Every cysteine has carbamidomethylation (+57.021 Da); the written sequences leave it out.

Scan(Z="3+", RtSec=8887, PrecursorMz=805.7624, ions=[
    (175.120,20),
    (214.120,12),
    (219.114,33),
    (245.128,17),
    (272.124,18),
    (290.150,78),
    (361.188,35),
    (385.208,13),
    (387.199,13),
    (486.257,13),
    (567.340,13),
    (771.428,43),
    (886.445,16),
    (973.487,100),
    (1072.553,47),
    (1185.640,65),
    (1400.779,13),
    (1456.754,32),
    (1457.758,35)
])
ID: AAFAAELATLGDVLVSDGFGVVHR 0.90
Monoisotopic mass: 2414.2594 Da
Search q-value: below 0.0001
Measured neutral mass: 2414.265 Da
Order taken from the database: A1-F3, A5-L10, G11-V13, G18-F19, G20-H23
Peak identities:
973.487 → y9
290.150 → b3
1185.640 → y11
1072.553 → y10
771.428 → y7
1457.758 → y14 isotope
361.188 → b4
219.114 → internal AF
1456.754 → y14
175.120 → y1
272.124 → internal AAE
886.445 → y8
567.340 → y5
385.208 → internal AAEL

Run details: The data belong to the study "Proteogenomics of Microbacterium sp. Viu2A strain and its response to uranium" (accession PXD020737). The sample is from Microbacterium sp. Experimental condition: strain: Viu2A. Cleavage enzyme: trypsin. The mass spectrometer was Q Exactive HF.